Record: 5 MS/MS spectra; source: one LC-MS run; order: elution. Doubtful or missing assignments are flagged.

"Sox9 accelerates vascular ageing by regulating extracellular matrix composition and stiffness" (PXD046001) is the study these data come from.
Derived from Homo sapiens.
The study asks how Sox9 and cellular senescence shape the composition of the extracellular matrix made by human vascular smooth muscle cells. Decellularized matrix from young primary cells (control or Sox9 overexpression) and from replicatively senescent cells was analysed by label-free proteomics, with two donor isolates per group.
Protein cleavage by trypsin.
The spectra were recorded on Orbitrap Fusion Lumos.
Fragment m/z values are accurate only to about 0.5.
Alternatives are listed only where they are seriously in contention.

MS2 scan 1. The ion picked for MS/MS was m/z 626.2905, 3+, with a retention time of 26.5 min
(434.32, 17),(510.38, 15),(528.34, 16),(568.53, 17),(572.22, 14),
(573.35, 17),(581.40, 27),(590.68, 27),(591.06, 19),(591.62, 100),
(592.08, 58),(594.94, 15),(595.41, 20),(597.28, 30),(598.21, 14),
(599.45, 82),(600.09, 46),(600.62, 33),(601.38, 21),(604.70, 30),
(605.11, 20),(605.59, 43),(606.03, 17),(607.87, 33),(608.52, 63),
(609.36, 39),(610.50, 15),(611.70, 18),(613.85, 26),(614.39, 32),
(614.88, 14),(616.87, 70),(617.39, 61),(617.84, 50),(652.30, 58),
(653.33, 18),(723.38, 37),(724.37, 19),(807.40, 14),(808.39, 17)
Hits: no confident match

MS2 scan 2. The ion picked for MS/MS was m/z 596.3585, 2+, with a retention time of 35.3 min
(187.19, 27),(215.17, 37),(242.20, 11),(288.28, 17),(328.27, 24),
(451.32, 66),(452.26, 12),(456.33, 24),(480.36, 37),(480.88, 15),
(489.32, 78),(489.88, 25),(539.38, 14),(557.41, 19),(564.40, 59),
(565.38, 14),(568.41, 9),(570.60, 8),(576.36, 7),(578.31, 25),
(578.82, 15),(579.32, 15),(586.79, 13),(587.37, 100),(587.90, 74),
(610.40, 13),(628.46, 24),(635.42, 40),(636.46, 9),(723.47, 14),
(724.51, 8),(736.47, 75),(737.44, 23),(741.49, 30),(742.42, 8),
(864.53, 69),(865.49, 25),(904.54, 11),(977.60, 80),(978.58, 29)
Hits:
1) DLSKLLAYIR | 0.80
2) DLSKLALYIR | 0.10
What each peak is (first sequence):
(187.19, 27) [?],(215.17, 37) [?],(242.20, 11) [?],(288.28, 17) [y2],(328.27, 24) [?],
(451.32, 66) [y3],(452.26, 12) [y3 M+1],(456.33, 24) [?],(480.36, 37) [?],(480.88, 15) [?],
(489.32, 78) [?],(489.88, 25) [?],(539.38, 14) [b5-H2O],(557.41, 19) [b5],(564.40, 59) [?],
(565.38, 14) [?],(568.41, 9) [?],(570.60, 8) [?],(576.36, 7) [?],(578.31, 25) [?],
(578.82, 15) [?],(579.32, 15) [?],(586.79, 13) [?],(587.37, 100) [prec-H2O++],(587.90, 74) [?],
(610.40, 13) [?],(628.46, 24) [?],(635.42, 40) [y5],(636.46, 9) [y5 M+1],(723.47, 14) [b7-H2O],
(724.51, 8) [?],(736.47, 75) [?],(737.44, 23) [?],(741.49, 30) [b7],(742.42, 8) [b7 M+1],
(864.53, 69) [?],(865.49, 25) [?],(904.54, 11) [b8],(977.60, 80) [?],(978.58, 29) [?]

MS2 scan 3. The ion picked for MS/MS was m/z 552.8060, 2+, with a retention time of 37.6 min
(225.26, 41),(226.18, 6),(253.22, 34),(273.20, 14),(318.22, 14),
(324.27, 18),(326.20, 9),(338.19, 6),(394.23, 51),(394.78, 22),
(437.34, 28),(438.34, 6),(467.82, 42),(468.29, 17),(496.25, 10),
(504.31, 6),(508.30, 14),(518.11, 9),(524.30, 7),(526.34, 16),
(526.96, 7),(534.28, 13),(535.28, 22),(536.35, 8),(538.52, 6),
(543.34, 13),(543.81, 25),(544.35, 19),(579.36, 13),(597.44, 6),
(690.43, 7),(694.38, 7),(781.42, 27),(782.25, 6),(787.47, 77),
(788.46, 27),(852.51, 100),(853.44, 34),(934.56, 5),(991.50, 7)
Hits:
1) LFGLEQEIR | 0.45
2) LGFLHTNFR | 0.20
3) LGFLEQEIR | 0.15
What each peak is (first sequence):
(225.26, 41) [?],(226.18, 6) [?],(253.22, 34) [?],(273.20, 14) [y4++],(318.22, 14) [b3],
(324.27, 18) [?],(326.20, 9) [?],(338.19, 6) [?],(394.23, 51) [y6++],(394.78, 22) [?],
(437.34, 28) [?],(438.34, 6) [?],(467.82, 42) [?],(468.29, 17) [?],(496.25, 10) [y8++],
(504.31, 6) [?],(508.30, 14) [?],(518.11, 9) [?],(524.30, 7) [?],(526.34, 16) [?],
(526.96, 7) [?],(534.28, 13) [?],(535.28, 22) [?],(536.35, 8) [?],(538.52, 6) [?],
(543.34, 13) [?],(543.81, 25) [prec-H2O++],(544.35, 19) [?],(579.36, 13) [?],(597.44, 6) [?],
(690.43, 7) [?],(694.38, 7) [?],(781.42, 27) [?],(782.25, 6) [?],(787.47, 77) [y6],
(788.46, 27) [y6 M+1],(852.51, 100) [?],(853.44, 34) [?],(934.56, 5) [?],(991.50, 7) [y8]

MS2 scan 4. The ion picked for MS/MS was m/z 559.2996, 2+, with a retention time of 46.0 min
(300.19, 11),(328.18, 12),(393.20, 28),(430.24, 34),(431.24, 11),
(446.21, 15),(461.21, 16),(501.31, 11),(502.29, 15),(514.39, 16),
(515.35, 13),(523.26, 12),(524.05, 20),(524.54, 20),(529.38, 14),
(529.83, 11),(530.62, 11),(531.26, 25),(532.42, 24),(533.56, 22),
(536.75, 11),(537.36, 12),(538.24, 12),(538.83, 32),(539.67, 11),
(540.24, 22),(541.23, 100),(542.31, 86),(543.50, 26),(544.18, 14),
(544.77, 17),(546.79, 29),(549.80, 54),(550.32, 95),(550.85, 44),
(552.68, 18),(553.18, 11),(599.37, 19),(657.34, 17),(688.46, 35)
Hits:
1) LTVFVGAYTF | 0.90
Formula: C56H80N10O14 | Species: Homo sapiens | Order not shown by the fragments: L1-F4, V5-G6, Y8-F10
What each peak is:
(300.19, 11) [?],(328.18, 12) [?],(393.20, 28) [?],(430.24, 34) [y3],(431.24, 11) [y3 M+1],
(446.21, 15) [?],(461.21, 16) [b4],(501.31, 11) [y4],(502.29, 15) [?],(514.39, 16) [?],
(515.35, 13) [?],(523.26, 12) [?],(524.05, 20) [?],(524.54, 20) [?],(529.38, 14) [?],
(529.83, 11) [?],(530.62, 11) [?],(531.26, 25) [?],(532.42, 24) [?],(533.56, 22) [?],
(536.75, 11) [?],(537.36, 12) [?],(538.24, 12) [?],(538.83, 32) [?],(539.67, 11) [?],
(540.24, 22) [?],(541.23, 100) [?],(542.31, 86) [?],(543.50, 26) [?],(544.18, 14) [?],
(544.77, 17) [?],(546.79, 29) [?],(549.80, 54) [?],(550.32, 95) [prec-H2O++],(550.85, 44) [?],
(552.68, 18) [?],(553.18, 11) [?],(599.37, 19) [b6-H2O],(657.34, 17) [y6],(688.46, 35) [b7]

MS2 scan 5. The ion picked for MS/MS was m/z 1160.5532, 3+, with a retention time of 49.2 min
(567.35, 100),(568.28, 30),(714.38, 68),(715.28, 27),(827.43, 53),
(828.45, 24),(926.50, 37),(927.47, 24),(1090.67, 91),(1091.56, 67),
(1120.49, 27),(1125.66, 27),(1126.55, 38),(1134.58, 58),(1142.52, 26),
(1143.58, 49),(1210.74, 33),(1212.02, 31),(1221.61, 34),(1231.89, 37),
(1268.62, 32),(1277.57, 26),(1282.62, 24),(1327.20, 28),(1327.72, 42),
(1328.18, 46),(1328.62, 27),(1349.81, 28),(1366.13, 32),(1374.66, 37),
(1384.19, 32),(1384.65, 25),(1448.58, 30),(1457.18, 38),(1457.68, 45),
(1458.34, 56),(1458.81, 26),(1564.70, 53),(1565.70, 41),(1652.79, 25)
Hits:
1) LELPQYTSSDSDVESPYTLIDSLVLM(+15.99)PYC(+57.02)K | 0.90
Formula: C154H239N33O54S2 | Species: Homo sapiens | Order not shown by the fragments: L1-D10, D12-E14, S15-I20, S22-L23, P27-K30
What each peak is:
(567.35, 100) [y4],(568.28, 30) [y4 M+1],(714.38, 68) [y5],(715.28, 27) [y5 M+1],(827.43, 53) [y6],
(828.45, 24) [?],(926.50, 37) [y7],(927.47, 24) [y7 M+1],(1090.67, 91) [?],(1091.56, 67) [?],
(1120.49, 27) [b20++],(1125.66, 27) [?],(1126.55, 38) [y9],(1134.58, 58) [b10],(1142.52, 26) [?],
(1143.58, 49) [?],(1210.74, 33) [?],(1212.02, 31) [?],(1221.61, 34) [b11],(1231.89, 37) [?],
(1268.62, 32) [b23-H2O++],(1277.57, 26) [b23++],(1282.62, 24) [?],(1327.20, 28) [b24++],(1327.72, 42) [?],
(1328.18, 46) [?],(1328.62, 27) [?],(1349.81, 28) [?],(1366.13, 32) [?],(1374.66, 37) [?],
(1384.19, 32) [?],(1384.65, 25) [?],(1448.58, 30) [?],(1457.18, 38) [?],(1457.68, 45) [b26++],
(1458.34, 56) [?],(1458.81, 26) [?],(1564.70, 53) [b14],(1565.70, 41) [b14 M+1],(1652.79, 25) [?]